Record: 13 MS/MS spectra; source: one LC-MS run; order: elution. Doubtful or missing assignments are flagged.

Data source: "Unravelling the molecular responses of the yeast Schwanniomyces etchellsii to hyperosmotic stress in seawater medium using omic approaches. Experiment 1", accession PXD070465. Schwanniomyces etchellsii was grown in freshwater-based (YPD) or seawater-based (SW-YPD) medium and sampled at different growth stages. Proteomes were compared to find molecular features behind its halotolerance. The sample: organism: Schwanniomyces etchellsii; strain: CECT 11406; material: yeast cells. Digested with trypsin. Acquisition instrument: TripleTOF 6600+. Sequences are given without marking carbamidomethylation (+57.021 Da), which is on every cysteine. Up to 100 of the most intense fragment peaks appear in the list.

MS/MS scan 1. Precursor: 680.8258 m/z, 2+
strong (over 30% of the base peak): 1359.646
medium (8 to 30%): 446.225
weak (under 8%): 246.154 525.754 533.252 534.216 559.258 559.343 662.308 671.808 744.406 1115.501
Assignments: y(2) 246.154 | y(10) 2+ 559.258 | prec-H2O 2+ 671.808 | b(10) 1115.501
Proposed peptide: KDEAGDRLDDAR 60%

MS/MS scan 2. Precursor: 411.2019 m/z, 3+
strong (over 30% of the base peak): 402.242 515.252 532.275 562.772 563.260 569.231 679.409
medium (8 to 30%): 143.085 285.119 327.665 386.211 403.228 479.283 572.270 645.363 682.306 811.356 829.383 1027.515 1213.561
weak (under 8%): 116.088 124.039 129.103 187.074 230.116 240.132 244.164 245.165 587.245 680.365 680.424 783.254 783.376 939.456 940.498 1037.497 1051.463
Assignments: b(2) 187.074 | b(5)-H2O 2+ 285.119 | y(4)-NH3 386.211 | y(4) 403.228 | y(5)-NH3 515.252 | y(5) 532.275 | b(10)-H2O 2+ 562.772 | b(10)-NH3 2+ 563.260 | b(5)-H2O 569.231 | b(5) 587.245 | y(6) 645.363 | b(6)-H2O 682.306 | b(7)-H2O 811.356 | b(7) 829.383 | b(8)-H2O 939.456 | y(9)-H2O 1027.515
Proposed peptide: EGREDLEKANA 90%
Share of listed intensity explained: 65% | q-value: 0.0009

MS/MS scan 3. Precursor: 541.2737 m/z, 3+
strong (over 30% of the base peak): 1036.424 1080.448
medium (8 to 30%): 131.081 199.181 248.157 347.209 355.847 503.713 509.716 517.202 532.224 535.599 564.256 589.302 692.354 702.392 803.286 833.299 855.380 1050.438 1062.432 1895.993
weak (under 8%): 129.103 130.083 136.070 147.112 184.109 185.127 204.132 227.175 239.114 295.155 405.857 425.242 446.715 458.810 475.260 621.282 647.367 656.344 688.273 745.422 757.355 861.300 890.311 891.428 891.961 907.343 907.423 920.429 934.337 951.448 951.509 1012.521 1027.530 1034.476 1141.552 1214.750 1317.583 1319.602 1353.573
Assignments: b(2) 239.114 | y(5) 2+ 295.155 | y(3) 347.209 | y(4) 475.260 | prec-NH3 3+ 535.599 | y(5) 589.302 | y(11) 2+ 692.354 | y(6) 702.392 | b(7) 920.429 | y(8) 1012.521 | y(9) 1141.552
Proposed peptide: THNKEYFLNQATR 99%
Share of listed intensity explained: 16% | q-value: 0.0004

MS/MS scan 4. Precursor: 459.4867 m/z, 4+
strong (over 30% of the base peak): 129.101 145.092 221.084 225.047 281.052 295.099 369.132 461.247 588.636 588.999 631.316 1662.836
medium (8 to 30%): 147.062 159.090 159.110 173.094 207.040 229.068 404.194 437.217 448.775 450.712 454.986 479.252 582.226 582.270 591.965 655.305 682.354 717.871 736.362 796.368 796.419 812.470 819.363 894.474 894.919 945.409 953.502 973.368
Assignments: b(2) 173.094 | DIAH internal 437.217 | prec-H2O 4+ 454.986 | y(15) 3+ 588.636 | y(5) 655.305 | y(11) 2+ 682.354 | y(12) 2+ 717.871 | y(8) 953.502 | y(14) 1662.836
Proposed peptide: ATDIAHICGLKDHVER 90%
Share of listed intensity explained: 28% | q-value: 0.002

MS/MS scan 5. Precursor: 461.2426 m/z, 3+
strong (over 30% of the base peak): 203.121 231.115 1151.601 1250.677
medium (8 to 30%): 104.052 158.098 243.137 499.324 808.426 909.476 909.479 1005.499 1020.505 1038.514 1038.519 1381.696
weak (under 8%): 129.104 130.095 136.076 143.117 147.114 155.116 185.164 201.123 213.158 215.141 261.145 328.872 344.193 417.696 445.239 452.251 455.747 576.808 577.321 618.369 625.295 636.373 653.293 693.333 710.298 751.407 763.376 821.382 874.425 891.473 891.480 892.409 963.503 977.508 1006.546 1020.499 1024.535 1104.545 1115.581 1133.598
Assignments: Imm-M 104.052 | y(1) 147.114 | VL-CO internal 185.164 | a(2) 203.121 | VL internal 213.158 | b(2) 231.115 | y(5) 499.324 | y(6) 636.373 | y(7) 751.407 | y(8) 808.426 | y(9)-H2O 891.473 | y(9) 909.479 | y(10)-H2O 1020.505 | y(10) 1038.519 | y(11)-H2O 1133.598 | y(11) 1151.601 | y(12) 1250.677
Proposed peptide: MVLETGDHPAALK 99%
Share of listed intensity explained: 64% | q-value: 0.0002

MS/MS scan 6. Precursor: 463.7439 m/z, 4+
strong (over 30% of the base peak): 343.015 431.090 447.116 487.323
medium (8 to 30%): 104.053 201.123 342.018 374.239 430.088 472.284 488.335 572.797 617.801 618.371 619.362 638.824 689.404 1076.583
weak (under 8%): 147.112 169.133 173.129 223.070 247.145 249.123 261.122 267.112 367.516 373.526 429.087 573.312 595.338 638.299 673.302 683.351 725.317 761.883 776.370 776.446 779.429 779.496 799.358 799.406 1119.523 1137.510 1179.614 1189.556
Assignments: Imm-M 104.053 | y(1) 147.112 | b(2) 267.112 | y(3) 374.239 | y(4) 487.323 | b(11) 2+ 617.801 | y(5) 618.371 | y(6) 689.404 | y(7) 776.446
Proposed peptide: EHHGNLKYPSAMLNIK 90%
Share of listed intensity explained: 23% | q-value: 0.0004

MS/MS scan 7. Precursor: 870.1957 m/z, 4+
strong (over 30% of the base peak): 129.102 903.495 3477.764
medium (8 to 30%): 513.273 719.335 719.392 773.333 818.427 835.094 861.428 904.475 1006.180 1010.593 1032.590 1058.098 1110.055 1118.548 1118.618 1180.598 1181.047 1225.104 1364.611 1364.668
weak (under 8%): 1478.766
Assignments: y(7) 719.392 | y(9) 903.495 | b(29) 3+ 1006.180 | y(11) 1118.618 | b(22) 2+ 1180.598 | b(12) 1364.611 | prec 3477.764
Proposed peptide: LGYKPEETESTEPLKSSSVPAESKPSGLSLSSR 60%

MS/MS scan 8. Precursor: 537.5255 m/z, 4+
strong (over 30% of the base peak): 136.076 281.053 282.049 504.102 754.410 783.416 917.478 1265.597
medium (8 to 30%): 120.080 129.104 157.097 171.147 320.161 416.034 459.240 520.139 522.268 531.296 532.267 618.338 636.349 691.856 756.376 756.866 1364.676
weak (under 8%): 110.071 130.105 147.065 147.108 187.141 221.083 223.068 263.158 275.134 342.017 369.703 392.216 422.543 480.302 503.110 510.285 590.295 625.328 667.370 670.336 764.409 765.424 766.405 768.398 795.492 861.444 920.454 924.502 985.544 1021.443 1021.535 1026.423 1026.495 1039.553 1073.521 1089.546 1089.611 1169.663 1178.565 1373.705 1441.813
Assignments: Imm-H 110.071 | Imm-F 120.080 | Imm-Y 136.076 | b(7) 2+ 392.216 | y(10) 3+ 422.543 | y(8) 2+ 532.267 | b(15) 3+ 590.295 | b(6)-H2O 618.338 | b(6) 636.349 | y(12) 2+ 756.376 | b(7) 783.416 | y(15) 2+ 920.454 | y(9) 1178.565 | y(10) 1265.597 | y(11) 1364.676
Proposed peptide: LGHTVQFVSDYDRHLFGR 90%
Share of listed intensity explained: 34% | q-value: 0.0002

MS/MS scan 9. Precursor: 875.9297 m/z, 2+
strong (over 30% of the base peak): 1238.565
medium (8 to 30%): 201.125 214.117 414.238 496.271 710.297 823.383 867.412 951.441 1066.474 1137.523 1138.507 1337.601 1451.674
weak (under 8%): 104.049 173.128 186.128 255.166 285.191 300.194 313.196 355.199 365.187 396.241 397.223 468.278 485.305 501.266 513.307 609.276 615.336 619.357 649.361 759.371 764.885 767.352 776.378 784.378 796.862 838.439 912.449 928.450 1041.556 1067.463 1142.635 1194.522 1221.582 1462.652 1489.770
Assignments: a(2) 173.128 | b(2) 201.125 | VN internal 214.117 | b(3) 300.194 | y(3) 365.187 | b(4) 414.238 | b(5)-NH3 496.271 | b(5) 513.307 | y(6) 710.297 | y(14)-NH3 2+ 767.352 | y(7) 823.383 | prec-NH3 2+ 867.412 | y(8) 951.441 | b(10) 1041.556 | y(9) 1066.474 | y(10) 1137.523 | y(11) 1238.565 | y(12) 1337.601 | y(13) 1451.674
Proposed peptide: SLVNVTADQITEDSMK 99%
Share of listed intensity explained: 73% | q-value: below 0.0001

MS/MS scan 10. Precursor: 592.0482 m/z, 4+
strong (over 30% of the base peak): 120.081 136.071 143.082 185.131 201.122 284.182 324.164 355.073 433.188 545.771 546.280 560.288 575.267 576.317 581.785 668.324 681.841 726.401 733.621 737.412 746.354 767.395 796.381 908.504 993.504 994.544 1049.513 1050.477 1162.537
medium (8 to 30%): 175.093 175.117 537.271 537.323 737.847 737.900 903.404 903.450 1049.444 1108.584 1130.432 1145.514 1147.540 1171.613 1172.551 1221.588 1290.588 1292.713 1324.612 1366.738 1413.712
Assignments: Imm-F 120.081 | y(2)-NH3 201.122 | b(4) 433.188 | y(10)-NH3 2+ 537.271 | y(10) 2+ 545.771 | b(10) 2+ 581.785 | y(6) 668.324 | y(7) 767.395 | y(9) 993.504 | b(10)-NH3 1145.514 | b(10) 1162.537
Proposed peptide: NGFNPDEKFIIPPEVTADYAK 90%
Share of listed intensity explained: 25% | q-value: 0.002

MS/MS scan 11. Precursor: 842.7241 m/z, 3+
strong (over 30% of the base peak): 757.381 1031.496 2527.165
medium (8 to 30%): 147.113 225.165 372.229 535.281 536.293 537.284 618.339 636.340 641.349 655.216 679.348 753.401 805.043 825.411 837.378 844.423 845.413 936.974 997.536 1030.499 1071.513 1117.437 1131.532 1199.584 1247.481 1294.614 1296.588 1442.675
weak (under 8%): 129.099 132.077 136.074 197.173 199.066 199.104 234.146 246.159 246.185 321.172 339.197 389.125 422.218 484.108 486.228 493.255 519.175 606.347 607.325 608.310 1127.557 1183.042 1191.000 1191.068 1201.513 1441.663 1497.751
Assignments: y(1) 147.113 | y(2) 234.146 | y(3) 321.172 | b(3) 389.125 | y(4) 422.218 | y(5) 493.255 | y(6) 606.347 | b(5) 655.216 | y(7) 753.401 | b(9) 1117.437
Proposed peptide: NCNEHLDSFEGNLDKFLATSSK 90%
Share of listed intensity explained: 10% | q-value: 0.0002

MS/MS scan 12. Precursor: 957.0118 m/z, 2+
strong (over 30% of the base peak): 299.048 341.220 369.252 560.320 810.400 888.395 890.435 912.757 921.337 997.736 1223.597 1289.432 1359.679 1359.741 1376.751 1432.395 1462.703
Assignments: b(4) 369.252 | y(7) 890.435 | y(12) 1359.679
Proposed peptide: ALLAQGADVALIDMNLER 60%

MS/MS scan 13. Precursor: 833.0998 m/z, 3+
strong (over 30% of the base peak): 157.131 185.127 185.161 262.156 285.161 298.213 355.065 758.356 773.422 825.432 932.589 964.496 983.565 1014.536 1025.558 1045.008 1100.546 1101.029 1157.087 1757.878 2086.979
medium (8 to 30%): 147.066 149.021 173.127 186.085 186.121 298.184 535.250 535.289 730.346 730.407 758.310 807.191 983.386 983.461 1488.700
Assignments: a(2) 157.131 | b(2) 185.127 | b(3) 298.213 | y(5) 758.356 | y(18) 2+ 1100.546 | y(19) 2+ 1157.087 | y(14) 1757.878 | y(17) 2086.979
Proposed peptide: AILLDDVISNIELKSDYYEQR 90%
Share of listed intensity explained: 33% | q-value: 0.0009